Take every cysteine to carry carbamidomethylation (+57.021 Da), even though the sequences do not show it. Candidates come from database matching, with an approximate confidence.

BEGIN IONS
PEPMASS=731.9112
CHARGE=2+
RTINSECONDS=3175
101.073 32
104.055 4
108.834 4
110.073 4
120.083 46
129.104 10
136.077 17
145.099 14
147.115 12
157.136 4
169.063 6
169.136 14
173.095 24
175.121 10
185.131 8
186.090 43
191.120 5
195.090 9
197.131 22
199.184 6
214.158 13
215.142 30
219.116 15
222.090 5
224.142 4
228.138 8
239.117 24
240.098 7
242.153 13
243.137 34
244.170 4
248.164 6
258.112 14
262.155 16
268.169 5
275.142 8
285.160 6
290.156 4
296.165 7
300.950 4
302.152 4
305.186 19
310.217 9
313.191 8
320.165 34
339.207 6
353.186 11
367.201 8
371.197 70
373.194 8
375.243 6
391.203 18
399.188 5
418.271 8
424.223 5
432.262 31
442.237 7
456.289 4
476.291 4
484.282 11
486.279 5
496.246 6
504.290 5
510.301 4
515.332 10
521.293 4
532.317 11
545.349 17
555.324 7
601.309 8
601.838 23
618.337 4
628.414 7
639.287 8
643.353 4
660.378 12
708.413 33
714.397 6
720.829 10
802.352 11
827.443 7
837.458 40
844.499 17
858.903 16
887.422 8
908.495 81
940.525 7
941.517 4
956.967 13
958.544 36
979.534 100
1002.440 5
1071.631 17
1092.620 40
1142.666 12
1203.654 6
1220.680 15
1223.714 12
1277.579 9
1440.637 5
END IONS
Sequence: LEQLAAEYLGISR (very strong)
Elemental formula: C65H107N17O21
Theoretical neutral mass: 1461.7827 Da
Precursor mass error: +17.1 ppm
Intensity explained: 49%
Cleavages seen: 11 of 12
Protein: Glutamine--fructose-6-phosphate aminotransferase [isomerizing] (glmS, A0A5F0MH84)
Protein positions: 450-462
Observed mass: 1461.808 Da
What each peak is:
imm. Q	101.073
imm. Y	136.077
internal LA-28	157.136
y1	175.121
internal LA	185.131
internal QL-28	214.158
a2	215.142
internal QL	242.153
b2	243.137
internal EQ	258.112
y2	262.155
internal QLA	313.191
b3-18	353.186
b3	371.197
y3	375.243
y4	432.262
internal EQLA	442.237
a4	456.289
b4	484.282
y5	545.349
b5	555.324
y11-18(2+)	601.838
y6	708.413
y7	837.458
y8	908.495
y9	979.534
y10	1092.620
y11-17	1203.654
y11	1220.680
Further peaks fit a co-eluting peptide: TAFALNIAQNIGTK, 2+, precursor 731.42. Ions: y1 147.115, b2 173.095, y2 248.164, y3 305.186, b3 320.165, b4 391.203, y4 418.271, b5 504.290, y5 532.317, b6 618.337, y6 660.378, y8 844.499, y9 958.544, y10 1071.631, y11 1142.666

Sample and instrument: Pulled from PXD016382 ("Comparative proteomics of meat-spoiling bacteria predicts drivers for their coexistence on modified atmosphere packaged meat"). Sample conditions: material: bacterial cells; medium: meat simulation medium; time: exponential growth phase. Protein digestion was performed with trypsin. Measured on Q Exactive HF-X (HCD).